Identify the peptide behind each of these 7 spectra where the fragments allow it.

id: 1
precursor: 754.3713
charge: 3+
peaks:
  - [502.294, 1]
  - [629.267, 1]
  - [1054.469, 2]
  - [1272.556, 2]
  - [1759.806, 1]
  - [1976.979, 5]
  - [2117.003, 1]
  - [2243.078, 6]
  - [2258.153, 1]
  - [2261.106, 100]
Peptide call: FHPEHFVC[Carbamidomethyl]AFC[Carbamidomethyl]LK[hydroxyisobutyryl]QLNK, 40%
Assigned peaks: {"prec": 2261.106, "y15": 1976.979, "b8": 1054.469, "b10": 1272.556, "b13": 1759.806, "y4": 502.294}

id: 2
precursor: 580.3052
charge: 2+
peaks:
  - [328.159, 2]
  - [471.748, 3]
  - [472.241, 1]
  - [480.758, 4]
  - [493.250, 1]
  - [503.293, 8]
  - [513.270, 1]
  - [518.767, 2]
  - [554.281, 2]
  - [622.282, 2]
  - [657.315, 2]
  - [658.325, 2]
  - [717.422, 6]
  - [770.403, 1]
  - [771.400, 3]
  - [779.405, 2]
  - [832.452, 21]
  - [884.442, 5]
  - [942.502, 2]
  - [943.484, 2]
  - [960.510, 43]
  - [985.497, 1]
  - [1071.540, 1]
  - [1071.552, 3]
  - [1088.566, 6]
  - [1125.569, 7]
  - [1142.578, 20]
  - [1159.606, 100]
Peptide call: AQQDK[hydroxyisobutyryl]LNTR, 90%
Assigned peaks: {"prec": 1159.606, "y7": 960.510, "y6": 832.452, "y4": 503.293, "y5": 717.422, "y8": 1088.566, "b7": 884.442, "y7++": 480.758, "y7-H2O++": 471.748, "y7-H2O": 942.502, "b3": 328.159, "y7-NH3": 943.484, "b5": 657.315, "b6": 770.403, "b8": 985.497, "y8-NH3": 1071.540, "y7-NH3++": 472.241, "b8++": 493.250}

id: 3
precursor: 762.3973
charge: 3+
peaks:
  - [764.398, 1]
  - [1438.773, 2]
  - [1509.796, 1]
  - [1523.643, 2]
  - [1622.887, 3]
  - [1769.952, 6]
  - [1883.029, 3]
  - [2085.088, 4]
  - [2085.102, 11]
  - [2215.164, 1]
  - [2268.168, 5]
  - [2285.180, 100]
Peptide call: AESDLFLAEHHK[hydroxyisobutyryl]LLLYDGK, 30%
Assigned peaks: {"prec": 2285.180, "y17": 2085.102, "y14": 1769.952, "y15": 1883.029, "y13": 1622.887, "y11": 1438.773, "y12": 1509.796}

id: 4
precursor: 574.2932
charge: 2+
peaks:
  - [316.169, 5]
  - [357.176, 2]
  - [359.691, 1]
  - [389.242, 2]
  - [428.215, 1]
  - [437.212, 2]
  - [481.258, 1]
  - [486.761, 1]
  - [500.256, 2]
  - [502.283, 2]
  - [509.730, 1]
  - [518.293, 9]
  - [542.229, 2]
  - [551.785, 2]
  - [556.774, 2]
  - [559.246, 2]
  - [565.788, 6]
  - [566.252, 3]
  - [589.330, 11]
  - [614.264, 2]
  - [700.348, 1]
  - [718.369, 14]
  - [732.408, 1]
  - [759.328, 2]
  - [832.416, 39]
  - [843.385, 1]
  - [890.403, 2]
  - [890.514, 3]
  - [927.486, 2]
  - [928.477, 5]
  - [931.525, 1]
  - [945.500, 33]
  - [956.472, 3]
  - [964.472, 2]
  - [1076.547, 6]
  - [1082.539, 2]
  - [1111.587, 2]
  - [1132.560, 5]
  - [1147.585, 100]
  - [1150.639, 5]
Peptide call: AMLNEAEK[hydroxyisobutyryl]R, 90%
Assigned peaks: {"y6": 832.416, "y7": 945.500, "y5": 718.369, "y4": 589.330, "y3": 518.293, "y8": 1076.547, "y7-NH3": 928.477, "b3": 316.169, "b7": 759.328, "b5": 559.246, "b5-NH3": 542.229, "y7-H2O": 927.486, "internal LNE": 357.176, "internal LNEA": 428.215, "y5++": 359.691}

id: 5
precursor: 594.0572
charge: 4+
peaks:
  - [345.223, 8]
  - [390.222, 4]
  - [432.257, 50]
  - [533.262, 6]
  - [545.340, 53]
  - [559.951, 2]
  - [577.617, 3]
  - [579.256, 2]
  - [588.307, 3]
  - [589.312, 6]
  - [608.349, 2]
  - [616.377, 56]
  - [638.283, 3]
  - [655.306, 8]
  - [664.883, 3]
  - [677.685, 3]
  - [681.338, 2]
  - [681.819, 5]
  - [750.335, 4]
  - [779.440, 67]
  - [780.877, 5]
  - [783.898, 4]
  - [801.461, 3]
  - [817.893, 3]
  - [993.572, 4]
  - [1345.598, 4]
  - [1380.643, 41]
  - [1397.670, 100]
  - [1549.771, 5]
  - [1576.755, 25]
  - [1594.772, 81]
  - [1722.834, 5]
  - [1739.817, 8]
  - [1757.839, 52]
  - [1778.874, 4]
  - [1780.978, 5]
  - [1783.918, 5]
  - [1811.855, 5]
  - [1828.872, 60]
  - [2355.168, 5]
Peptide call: EHLTDEDKLNNAK[hydroxyisobutyryl]YAISVAR, 40%
Assigned peaks: {"b13": 1594.772, "y7": 779.440, "b15": 1828.872, "y6": 616.377, "y5": 545.340, "b14": 1757.839, "y4": 432.257, "b12": 1380.643, "b13-H2O": 1576.755, "y3": 345.223, "b14-H2O": 1739.817, "b11++": 655.306, "b15-NH3": 1811.855, "b12-H2O++": 681.819, "y7++": 390.222, "y8": 993.572}

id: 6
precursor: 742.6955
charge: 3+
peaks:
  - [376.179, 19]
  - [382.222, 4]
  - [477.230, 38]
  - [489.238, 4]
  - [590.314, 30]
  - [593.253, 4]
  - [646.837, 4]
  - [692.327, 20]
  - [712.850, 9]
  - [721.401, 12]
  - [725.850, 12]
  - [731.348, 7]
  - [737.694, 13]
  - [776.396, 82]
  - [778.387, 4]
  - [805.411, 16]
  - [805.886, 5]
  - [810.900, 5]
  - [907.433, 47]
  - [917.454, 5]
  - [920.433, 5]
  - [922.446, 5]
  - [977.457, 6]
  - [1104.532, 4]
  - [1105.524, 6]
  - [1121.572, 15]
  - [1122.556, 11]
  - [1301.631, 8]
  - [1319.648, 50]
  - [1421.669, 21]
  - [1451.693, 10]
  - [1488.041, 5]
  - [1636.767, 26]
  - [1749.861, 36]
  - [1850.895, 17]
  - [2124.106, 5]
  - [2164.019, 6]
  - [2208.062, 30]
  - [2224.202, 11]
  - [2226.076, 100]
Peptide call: KGDEYVINGQK[Lactyl]M[Oxidation]WITNGGK, 35%
Assigned peaks: {"prec": 2226.076, "y12": 1421.669, "b6": 692.327, "b7": 805.411, "y9": 1122.556, "b12": 1451.693, "y9-NH3": 1105.524, "b15-H2O++": 917.454, "y8": 922.446, "b10": 1104.532, "b5": 593.253}

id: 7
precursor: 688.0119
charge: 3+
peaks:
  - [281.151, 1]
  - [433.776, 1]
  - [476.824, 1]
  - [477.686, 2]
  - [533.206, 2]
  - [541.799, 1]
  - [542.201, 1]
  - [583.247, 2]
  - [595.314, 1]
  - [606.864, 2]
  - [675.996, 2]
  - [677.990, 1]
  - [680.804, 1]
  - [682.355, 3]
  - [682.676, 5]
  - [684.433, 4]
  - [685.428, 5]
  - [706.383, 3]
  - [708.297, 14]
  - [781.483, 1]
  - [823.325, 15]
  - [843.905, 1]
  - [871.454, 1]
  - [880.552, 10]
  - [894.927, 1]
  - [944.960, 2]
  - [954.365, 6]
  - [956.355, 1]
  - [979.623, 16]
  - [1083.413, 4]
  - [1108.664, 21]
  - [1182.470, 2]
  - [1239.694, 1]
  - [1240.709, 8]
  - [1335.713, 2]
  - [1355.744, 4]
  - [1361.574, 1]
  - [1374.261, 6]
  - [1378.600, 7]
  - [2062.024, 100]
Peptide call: IKVEK[hydroxyisobutyryl]PVVEMDGDEMTR, 65% / IK[hydroxyisobutyryl]VEKPVVEMDGDEMTR, 25%
These differ only in where the modification sits.
Assigned peaks for the leading candidate: {"prec": 2062.024, "b9": 1108.664, "b8": 979.623, "y7": 823.325, "y6": 708.297, "b7": 880.552, "y12": 1378.600, "y8": 954.365, "y9": 1083.413, "b5": 684.433, "b12++": 706.383, "y8++": 477.686, "y10": 1182.470, "y9-H2O++": 533.206, "b10": 1239.694, "y9++": 542.201, "b6": 781.483, "y12-H2O++": 680.804, "y12-NH3": 1361.574}

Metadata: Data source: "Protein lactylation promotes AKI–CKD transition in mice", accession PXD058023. Species: Mus musculus. Proteolysis was carried out with trypsin. The data come from timsTOF Pro. The peak lists were processed by MaxQuant, which moves fragments of known charge to their 1+ m/z.